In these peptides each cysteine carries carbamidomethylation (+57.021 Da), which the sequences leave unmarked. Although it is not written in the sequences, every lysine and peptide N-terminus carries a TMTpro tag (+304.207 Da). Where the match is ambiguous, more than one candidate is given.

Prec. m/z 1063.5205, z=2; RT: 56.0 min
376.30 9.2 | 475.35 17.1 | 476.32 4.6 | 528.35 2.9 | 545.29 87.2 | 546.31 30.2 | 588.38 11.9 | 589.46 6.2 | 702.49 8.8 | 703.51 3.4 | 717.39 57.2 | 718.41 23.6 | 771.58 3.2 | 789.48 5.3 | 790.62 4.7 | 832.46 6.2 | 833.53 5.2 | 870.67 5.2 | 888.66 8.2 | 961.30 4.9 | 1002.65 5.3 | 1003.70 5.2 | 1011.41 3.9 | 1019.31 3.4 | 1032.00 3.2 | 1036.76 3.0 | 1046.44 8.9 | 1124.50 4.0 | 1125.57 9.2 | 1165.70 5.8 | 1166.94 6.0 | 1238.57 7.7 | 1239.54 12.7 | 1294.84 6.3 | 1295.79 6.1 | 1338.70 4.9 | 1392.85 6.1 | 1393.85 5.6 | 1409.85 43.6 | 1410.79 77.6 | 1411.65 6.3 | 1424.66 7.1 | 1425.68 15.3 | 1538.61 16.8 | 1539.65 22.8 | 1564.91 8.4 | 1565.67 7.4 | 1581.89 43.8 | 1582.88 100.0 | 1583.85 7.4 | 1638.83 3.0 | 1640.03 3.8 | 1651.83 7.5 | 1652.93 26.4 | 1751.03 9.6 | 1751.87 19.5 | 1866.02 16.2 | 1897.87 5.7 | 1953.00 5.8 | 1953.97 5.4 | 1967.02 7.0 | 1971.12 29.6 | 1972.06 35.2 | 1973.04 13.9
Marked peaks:
  545.29 y5
  717.39 y7 +GD
  832.46 y8 +D
  961.30 y9 +E
  1124.50 y10 +Y
  1238.57 y11 +N
  1424.66 y13 +SV
  1538.61 y14 +N
  1651.83 y15 +I
  1751.03 y16 +V
  376.30 b1 +A
  475.35 b2 +V
  588.38 b3 +I
  702.49 b4 +N
  789.48 b5 +S
  888.66 b6 +V
  1002.65 b7 +N
  1165.70 b8 +Y
  1294.84 b9 +E
  1409.85 b10 +D
  1581.89 b12 +GD
  1638.83 b13 +G
  528.35 y5-NH3
  771.58 b5-H2O
  870.67 b6-H2O
  1392.85 b10-NH3
  1564.91 b12-NH3
  476.32 b2+i
  546.31 y5+i
  703.51 b4+i
  718.41 y7+i
  1295.79 b9+i
  1393.85 b10-NH3+i
What it could be:
1. AVINSVNYEDGDGPESR	99%
Modified residues: only the fixed ones
Chemical formula: C83[13C]7H141N23[15N]2O34
Calculated monoisotopic mass: 2125.0248 Da
Precursor mass error: +0.8 ppm
Intensity explained: 50%
Taxon: Streptomyces venezuelae
Measured neutral mass: 2125.026 Da

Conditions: The sample was sourced from Streptomyces venezuelae. Sample conditions: strain: NRRL B-65442; material: mycelium from agar colonies; time: 5 days; mixed channels: wild type and mtrA deletion, each on MYM agar and R2YE agar; genome: NZ_CP018074.1. The proteins were cleaved with trypsin. Mass spectrometer: Orbitrap Eclipse. Fragmentation method: CID. Fragment m/z values are accurate only to about 0.5.